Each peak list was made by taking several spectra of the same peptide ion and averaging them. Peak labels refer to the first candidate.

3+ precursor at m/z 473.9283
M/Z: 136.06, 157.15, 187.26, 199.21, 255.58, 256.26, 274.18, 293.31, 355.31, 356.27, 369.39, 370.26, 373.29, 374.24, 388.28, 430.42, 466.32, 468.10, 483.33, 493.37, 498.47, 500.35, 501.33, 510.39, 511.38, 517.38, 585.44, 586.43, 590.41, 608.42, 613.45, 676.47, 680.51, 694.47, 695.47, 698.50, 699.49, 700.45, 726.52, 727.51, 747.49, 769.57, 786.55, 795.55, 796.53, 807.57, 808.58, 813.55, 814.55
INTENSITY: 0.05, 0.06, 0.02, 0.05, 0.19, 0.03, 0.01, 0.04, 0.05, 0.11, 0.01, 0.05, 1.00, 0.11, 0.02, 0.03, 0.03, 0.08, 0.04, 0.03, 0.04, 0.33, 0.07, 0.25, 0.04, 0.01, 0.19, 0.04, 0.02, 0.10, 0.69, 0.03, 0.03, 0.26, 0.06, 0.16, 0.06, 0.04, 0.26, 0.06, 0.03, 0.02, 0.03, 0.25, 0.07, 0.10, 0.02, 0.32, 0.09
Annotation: {"y3-NH3": 356.27, "b3-NH3": 370.26, "y3": 373.29, "y3+i": 374.24, "p-H2O³⁺": 468.10, "b4-NH3": 483.33, "y4-NH3": 493.37, "b4": 500.35, "b4+i": 501.33, "y4": 510.39, "y4+i": 511.38, "a5": 585.44, "y5-NH3": 590.41, "b5": 613.45, "y6-H2O": 676.47, "y6": 694.47, "y6+i": 695.47, "a6": 698.50, "b6": 726.52, "b6+i": 727.51, "b7-H2O": 795.55, "y7": 807.57, "y7+i": 808.58, "b7": 813.55, "b7+i": 814.55}
Likeliest peptide: DRDLIISPHPTR, 0.99
Mods: none; Formula: C61H102N20O19; Backbone bonds with an ion: 6 of 11; Residues the ladder does not order: D1-L4, P10-R12

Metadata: Sample: Zea mays. The method of fragmentation was HCD. MS2 resolution: low (0.5 m/z tolerance).